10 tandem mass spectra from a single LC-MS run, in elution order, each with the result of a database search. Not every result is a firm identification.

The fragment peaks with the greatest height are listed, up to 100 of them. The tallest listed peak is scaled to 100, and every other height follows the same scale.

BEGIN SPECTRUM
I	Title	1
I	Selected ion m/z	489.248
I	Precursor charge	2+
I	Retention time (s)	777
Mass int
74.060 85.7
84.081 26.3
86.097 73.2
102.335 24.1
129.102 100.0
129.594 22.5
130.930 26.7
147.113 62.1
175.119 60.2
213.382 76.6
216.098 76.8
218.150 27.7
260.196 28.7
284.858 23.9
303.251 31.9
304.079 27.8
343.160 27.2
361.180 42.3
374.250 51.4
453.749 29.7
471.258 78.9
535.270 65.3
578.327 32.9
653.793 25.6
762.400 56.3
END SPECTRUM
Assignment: TNNLTESAK 0.80
Measured neutral mass: 976.481 Da
Ions assigned:
- y1 +K, 147.113
- y2 +A, 218.150
- y5 +TES, 535.270
- y7 +NL, 762.400
- b2 +TN, 216.098
- y1-H2O, 129.102
- a1, 74.060
- immonium K-NH3, 84.081
- immonium L/I, 86.097

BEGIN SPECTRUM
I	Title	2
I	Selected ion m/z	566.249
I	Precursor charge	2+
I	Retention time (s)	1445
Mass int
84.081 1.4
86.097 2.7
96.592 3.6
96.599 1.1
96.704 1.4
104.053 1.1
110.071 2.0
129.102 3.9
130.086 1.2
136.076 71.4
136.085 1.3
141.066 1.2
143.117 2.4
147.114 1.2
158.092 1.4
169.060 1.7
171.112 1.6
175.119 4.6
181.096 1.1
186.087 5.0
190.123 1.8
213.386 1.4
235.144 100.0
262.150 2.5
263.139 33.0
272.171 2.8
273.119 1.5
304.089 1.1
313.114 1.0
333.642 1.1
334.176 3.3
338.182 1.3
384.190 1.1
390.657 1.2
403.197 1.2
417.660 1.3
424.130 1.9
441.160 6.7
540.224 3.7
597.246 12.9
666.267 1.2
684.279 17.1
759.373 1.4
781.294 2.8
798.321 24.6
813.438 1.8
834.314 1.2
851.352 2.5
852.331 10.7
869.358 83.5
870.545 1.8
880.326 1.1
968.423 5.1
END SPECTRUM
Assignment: not identified
Measured neutral mass: 1130.483 Da

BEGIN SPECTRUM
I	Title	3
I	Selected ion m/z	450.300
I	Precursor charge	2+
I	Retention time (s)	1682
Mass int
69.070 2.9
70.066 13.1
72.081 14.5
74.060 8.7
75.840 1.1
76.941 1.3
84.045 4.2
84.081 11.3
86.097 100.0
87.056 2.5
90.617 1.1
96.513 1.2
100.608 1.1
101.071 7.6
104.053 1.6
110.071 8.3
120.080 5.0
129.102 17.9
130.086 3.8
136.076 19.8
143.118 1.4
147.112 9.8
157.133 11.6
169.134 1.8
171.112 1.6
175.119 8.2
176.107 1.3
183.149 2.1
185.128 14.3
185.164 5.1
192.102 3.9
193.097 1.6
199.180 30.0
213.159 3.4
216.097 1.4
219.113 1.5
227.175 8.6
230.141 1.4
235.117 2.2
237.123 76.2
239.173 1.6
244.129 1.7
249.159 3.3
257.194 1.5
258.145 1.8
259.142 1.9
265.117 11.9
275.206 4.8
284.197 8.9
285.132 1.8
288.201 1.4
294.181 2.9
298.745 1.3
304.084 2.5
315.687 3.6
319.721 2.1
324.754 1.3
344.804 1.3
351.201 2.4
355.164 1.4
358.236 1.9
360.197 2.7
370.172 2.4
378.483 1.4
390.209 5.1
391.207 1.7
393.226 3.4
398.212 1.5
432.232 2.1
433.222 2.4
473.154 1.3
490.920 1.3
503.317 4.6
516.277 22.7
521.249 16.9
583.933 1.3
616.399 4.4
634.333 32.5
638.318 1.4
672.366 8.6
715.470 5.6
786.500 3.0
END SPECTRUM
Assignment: IAVLLDKK 0.90
Calculated monoisotopic mass: 898.5852 Da
Measured neutral mass: 898.585 Da
Ions assigned:
- y1 +K, 147.112
- y2 +K, 275.206
- y4 +LD, 503.317
- y5 +L, 616.399
- y6 +V, 715.470
- y6^2+, 358.236
- y7 +A, 786.500
- b2 +IA, 185.128
- b3 +V, 284.197
- y1-H2O, 129.102
- y1-NH3, 130.086
- y2-H2O, 257.194
- a2, 157.133
- immonium V, 72.081
- immonium K-NH3, 84.081
- immonium L/I, 86.097

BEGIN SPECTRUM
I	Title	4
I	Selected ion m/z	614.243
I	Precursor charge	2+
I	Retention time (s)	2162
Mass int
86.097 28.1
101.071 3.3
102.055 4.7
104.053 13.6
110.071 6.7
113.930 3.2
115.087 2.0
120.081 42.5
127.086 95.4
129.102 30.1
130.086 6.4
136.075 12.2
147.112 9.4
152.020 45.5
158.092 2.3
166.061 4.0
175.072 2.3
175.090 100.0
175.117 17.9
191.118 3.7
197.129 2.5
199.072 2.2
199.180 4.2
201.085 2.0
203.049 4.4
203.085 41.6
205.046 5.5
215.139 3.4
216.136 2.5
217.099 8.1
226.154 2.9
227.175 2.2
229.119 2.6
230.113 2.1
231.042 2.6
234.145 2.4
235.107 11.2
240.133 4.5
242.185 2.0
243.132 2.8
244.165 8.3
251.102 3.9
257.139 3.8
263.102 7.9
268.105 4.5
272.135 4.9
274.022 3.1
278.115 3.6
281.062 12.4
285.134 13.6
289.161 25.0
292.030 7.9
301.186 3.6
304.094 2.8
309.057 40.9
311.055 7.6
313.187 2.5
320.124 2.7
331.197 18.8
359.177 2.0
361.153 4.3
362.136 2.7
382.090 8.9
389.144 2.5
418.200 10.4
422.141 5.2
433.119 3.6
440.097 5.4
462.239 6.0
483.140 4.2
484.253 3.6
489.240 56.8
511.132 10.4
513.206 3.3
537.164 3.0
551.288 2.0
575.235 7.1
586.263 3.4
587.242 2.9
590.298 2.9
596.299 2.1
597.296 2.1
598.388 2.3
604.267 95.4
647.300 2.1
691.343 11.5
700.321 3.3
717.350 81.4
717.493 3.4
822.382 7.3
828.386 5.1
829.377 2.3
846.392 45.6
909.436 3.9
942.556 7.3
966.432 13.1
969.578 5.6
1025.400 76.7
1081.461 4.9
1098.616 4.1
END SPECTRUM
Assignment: unassigned
Measured neutral mass: 1226.471 Da

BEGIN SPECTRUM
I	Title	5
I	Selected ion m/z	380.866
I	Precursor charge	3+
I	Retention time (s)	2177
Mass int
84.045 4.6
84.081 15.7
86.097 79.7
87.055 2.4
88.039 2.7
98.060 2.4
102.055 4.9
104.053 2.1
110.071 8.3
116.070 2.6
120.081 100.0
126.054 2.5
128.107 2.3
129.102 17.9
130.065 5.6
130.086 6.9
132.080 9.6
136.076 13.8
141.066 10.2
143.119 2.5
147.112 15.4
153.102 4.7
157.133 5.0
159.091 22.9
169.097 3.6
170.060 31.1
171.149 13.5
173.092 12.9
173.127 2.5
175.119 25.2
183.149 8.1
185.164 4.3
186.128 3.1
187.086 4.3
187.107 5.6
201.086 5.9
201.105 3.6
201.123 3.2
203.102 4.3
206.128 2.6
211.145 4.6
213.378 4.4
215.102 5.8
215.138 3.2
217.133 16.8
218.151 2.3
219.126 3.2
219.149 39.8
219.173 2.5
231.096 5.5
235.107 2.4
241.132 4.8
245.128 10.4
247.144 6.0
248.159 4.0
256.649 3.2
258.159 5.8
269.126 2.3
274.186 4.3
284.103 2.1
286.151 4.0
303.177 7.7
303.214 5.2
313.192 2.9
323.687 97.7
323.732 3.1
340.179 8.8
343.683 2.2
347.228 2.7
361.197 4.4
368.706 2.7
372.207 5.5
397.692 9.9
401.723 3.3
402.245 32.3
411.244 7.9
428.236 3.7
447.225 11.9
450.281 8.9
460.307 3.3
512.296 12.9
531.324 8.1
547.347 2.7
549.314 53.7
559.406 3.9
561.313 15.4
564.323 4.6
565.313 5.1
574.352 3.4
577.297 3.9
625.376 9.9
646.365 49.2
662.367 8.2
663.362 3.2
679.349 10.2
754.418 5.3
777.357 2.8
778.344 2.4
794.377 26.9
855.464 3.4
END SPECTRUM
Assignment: no peptide assigned
Measured neutral mass: 1139.576 Da
Some peaks fit a peptide that may have been co-isolated: WVTEITHVR, charge 3, m/z 380.88; its peaks: y1 175.119, y2 274.186, y3 411.244, y4 512.296, y5 625.376, y6 754.418, y7 855.464

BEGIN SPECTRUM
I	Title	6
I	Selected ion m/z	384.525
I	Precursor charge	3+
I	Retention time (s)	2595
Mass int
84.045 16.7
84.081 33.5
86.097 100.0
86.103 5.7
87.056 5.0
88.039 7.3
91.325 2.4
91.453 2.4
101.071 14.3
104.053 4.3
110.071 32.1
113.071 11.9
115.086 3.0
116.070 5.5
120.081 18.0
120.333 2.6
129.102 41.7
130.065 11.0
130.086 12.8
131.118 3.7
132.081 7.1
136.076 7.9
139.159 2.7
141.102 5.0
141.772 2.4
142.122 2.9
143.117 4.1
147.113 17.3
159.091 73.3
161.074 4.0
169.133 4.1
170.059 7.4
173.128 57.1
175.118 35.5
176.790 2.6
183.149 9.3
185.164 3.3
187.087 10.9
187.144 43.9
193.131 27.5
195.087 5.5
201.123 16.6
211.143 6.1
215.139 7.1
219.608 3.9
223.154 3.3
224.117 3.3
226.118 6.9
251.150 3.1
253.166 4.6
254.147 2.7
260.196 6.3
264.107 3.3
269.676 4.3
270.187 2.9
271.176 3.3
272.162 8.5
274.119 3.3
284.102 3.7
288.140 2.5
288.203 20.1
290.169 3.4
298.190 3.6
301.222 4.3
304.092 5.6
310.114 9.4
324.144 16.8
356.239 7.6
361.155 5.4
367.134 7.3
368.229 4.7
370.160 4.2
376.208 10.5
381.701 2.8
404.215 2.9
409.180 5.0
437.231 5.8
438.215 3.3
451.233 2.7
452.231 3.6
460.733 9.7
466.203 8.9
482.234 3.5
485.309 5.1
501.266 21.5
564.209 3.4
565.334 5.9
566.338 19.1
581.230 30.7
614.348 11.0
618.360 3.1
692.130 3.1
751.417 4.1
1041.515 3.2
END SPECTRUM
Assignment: DGHGVDWPIR 0.95
Calculated monoisotopic mass: 1150.5520 Da
Measured neutral mass: 1150.553 Da
Ions assigned:
- y1 +R, 175.118
- y2 +I, 288.203
- y3^2+ +P, 193.131
- b3 +DGH, 310.114
- b4 +G, 367.134
- b5 +V, 466.203
- b6 +D, 581.230
- y2-NH3, 271.176
- y3-NH3, 368.229
- a1, 88.039
- internal HGVD, 409.180
- immonium L/I, 86.097
- immonium H, 110.071
- immonium W, 159.091

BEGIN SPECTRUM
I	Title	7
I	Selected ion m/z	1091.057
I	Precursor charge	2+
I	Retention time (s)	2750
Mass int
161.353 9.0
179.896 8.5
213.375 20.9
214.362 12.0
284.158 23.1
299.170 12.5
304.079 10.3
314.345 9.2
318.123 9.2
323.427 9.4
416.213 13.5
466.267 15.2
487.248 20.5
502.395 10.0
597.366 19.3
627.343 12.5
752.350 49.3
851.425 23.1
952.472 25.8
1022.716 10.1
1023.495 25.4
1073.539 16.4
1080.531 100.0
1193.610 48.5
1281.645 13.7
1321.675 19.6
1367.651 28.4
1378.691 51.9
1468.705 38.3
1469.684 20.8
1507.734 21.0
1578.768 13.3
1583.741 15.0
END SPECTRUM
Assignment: unidentified
Measured neutral mass: 2180.099 Da

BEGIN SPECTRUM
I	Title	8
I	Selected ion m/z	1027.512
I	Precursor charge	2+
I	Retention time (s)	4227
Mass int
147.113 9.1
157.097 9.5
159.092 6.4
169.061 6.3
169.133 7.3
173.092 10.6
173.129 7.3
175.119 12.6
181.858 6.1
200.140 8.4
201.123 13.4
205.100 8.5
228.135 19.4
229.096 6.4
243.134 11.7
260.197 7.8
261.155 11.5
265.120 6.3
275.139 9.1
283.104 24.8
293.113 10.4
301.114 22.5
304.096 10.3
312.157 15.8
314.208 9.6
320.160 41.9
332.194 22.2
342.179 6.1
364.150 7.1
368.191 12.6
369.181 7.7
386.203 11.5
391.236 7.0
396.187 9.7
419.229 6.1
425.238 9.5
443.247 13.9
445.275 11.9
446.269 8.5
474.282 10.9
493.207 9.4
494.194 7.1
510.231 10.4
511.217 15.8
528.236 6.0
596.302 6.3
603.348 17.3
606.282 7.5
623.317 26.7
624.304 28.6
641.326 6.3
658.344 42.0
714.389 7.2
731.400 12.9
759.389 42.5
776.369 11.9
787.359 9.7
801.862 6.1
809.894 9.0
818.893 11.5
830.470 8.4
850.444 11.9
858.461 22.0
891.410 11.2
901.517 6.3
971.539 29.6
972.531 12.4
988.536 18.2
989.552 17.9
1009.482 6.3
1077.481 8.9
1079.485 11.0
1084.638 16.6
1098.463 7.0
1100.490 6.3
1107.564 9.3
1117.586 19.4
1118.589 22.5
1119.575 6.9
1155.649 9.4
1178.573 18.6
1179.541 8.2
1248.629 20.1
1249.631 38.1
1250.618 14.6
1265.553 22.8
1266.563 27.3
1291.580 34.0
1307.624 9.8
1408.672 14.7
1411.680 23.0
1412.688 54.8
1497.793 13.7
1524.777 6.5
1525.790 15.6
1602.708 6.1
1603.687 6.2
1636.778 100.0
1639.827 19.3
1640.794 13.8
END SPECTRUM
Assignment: TAFVPMTQAQEYNVWLR 0.80
Measured neutral mass: 2053.009 Da
Ions assigned:
- y1 +R, 175.119
- y3 +WL, 474.282
- y8, 1107.564
- b2 +TA, 173.092
- b3 +F, 320.160
- b4 +V, 419.229
- y13-NH3^2+, 809.894
- a4, 391.236
- immonium W, 159.092
Likely co-fragmented peptide: SLLELGGNNAIIVTPDADLK, charge 2, m/z 1027.06; its peaks: y1 147.113, b2 201.123, y2 260.197, b3 314.208, b4 443.247, y6 658.344, y7 759.389, y8 858.461, y9 971.539, y15 1497.793

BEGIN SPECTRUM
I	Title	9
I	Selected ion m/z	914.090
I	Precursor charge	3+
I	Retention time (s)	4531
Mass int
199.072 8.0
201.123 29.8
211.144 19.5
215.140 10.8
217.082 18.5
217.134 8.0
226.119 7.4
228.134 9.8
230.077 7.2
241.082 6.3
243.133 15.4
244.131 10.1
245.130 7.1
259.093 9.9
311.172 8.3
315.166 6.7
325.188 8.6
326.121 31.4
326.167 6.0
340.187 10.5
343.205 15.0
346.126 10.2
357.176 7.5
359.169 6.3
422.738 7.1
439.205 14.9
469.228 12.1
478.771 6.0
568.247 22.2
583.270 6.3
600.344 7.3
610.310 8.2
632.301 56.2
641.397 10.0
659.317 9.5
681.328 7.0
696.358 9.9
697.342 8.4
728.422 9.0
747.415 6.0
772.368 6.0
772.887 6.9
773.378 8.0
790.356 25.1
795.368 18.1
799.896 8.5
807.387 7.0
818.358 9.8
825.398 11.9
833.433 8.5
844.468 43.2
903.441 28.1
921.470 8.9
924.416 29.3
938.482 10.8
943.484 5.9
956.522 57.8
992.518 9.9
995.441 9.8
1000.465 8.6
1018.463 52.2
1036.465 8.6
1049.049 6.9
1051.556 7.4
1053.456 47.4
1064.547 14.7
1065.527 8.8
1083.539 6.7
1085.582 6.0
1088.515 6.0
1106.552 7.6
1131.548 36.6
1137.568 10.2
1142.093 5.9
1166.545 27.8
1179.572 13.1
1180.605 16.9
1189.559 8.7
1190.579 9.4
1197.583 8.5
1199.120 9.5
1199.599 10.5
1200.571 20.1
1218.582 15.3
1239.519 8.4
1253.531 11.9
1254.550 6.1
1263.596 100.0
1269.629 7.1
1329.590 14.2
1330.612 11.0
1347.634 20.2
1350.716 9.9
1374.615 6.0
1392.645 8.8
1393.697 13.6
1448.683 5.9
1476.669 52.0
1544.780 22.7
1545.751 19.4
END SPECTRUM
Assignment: ADNDTYPLDDGAVTLDGYPFGTVPAR 0.90
Calculated monoisotopic mass: 2739.2664 Da
Measured neutral mass: 2739.248 Da
Ions assigned:
- y3 +PAR, 343.205
- y6 +GTV, 600.344
- y7 +F, 747.415
- y8 +P, 844.468
- y8^2+, 422.738
- y10 +GY, 1064.547
- y11 +D, 1179.572
- y13 +TL, 1393.697

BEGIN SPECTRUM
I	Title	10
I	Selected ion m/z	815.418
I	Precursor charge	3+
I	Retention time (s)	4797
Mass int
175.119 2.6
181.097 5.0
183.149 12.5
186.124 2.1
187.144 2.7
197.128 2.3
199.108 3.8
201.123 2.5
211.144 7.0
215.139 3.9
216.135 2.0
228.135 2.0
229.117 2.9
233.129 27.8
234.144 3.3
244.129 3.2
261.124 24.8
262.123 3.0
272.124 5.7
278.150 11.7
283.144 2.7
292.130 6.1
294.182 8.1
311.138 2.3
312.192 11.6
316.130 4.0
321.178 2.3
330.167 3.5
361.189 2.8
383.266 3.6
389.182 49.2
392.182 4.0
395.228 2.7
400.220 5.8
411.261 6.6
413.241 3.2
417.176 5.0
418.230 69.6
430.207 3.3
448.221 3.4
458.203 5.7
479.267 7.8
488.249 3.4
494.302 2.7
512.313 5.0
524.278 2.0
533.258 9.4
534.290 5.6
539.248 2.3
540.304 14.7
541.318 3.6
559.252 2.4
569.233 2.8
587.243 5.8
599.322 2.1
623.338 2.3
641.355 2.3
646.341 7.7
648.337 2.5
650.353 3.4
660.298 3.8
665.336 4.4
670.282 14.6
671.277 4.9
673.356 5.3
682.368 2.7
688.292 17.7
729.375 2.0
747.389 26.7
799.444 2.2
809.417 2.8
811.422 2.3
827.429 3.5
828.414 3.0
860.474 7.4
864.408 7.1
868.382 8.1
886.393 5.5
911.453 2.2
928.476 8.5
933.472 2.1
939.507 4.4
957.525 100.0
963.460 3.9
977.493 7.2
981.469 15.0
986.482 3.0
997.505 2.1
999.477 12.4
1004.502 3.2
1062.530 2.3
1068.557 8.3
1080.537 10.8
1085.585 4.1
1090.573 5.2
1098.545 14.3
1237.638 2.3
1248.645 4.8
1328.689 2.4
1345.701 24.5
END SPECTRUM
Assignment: none found
Measured neutral mass: 2443.232 Da

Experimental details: The sample was sourced from Maribacter sp. MAR_2009_72. Conditions of this sample: strain: MAR_2009_72 (DSM 29384); material: cells; medium: HaHa_100V with 0.3 g/L casamino acids; treatment: galactose; dose: 2 g/L; time: harvest at OD600 0.25. Proteins were subjected to digestion with trypsin. Note that the data were acquired on Q Exactive HF with HCD fragmentation.